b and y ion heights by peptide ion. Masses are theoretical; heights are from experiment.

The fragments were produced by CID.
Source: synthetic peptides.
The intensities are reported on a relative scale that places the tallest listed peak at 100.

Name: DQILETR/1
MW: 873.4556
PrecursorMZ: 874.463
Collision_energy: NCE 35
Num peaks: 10
244.093 1 b2+
276.167 8 y2+
357.177 5 b3+
405.209 1 y3+
470.261 2 b4+
518.293 1 y4+
599.304 1 b5+
631.377 2 y5+
700.351 1 b6+
759.436 100 y6+

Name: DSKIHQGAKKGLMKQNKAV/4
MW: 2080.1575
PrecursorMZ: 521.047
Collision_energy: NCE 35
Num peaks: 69
159.113 1 y3++
166.084 1 b3++
189.123 13 y2+
203.066 5 b2+
216.134 6 y4++
237.126 1 b6+++
256.133 1 b7+++
273.490 1 y7+++
280.164 4 y5++
291.156 6 b5++
311.185 1 y8+++
317.218 4 y3+
322.510 1 b9+++
330.192 1 y9+++
331.161 5 b3+
344.211 4 y6++
355.185 18 b6++
365.209 3 b10+++
372.890 1 y10+++
383.696 5 b7++
384.216 5 b11+++
415.588 2 y11+++
419.214 3 b8++
421.910 4 b12+++
431.261 6 y4+
439.267 3 y12+++
444.245 13 b4+
466.273 28 y8++
483.262 80 b9++
494.784 57 y9++
500.961 48 y14+++
508.289 74 b14+++
546.647 64 y15+++
547.309 31 b10++
550.975 8 b15+++
559.320 28 y5+
575.820 5 b11++
581.304 38 b5+
584.342 64 y16+++
588.989 14 b16+++
622.879 30 y11++
627.040 69 y17+++
631.688 100 b17+++
632.362 68 b12++
655.367 59 b18+++
656.051 80 y18+++
658.398 10 y12++
686.908 66 y13++
687.415 66 y6+
697.882 14 b13++
709.363 2 b6+
750.938 20 y14++
761.930 15 b14++
766.384 1 b7+
818.455 6 y7+
819.467 6 y15++
825.959 2 b15++
837.421 3 b8+
876.009 2 y16++
882.981 3 b16++
931.539 1 y8+
965.516 1 b9+
982.547 1 b18++
983.573 1 y18++
988.561 3 y9+
1093.611 1 b10+
1116.656 1 y10+
1150.633 1 b11+
1394.757 1 b13+

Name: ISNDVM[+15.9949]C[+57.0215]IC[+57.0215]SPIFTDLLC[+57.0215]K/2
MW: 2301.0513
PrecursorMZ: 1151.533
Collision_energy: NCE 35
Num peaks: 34
420.228 6 y3+
430.193 2 b4+
529.262 4 b5+
533.312 7 y4+
553.799 1 y9++
597.315 1 y10++
648.339 12 y5+
676.297 6 b6+
677.331 2 y11++
749.386 16 y6+
836.328 9 b7+
887.406 8 y14++
896.455 39 y7+
949.412 11 b8+
1009.539 3 y8+
1051.475 9 y17++
1094.991 10 y18++
1106.591 72 y9+
1109.442 16 b9+
1193.623 63 y10+
1196.474 10 b10+
1293.527 4 b11+
1353.654 100 y11+
1406.611 15 b12+
1466.738 26 y12+
1553.680 9 b13+
1626.769 34 y13+
1654.727 2 b14+
1769.754 4 b15+
1773.804 22 y14+
1872.873 3 y15+
1882.838 3 b16+
1987.900 1 y16+
1995.922 5 b17+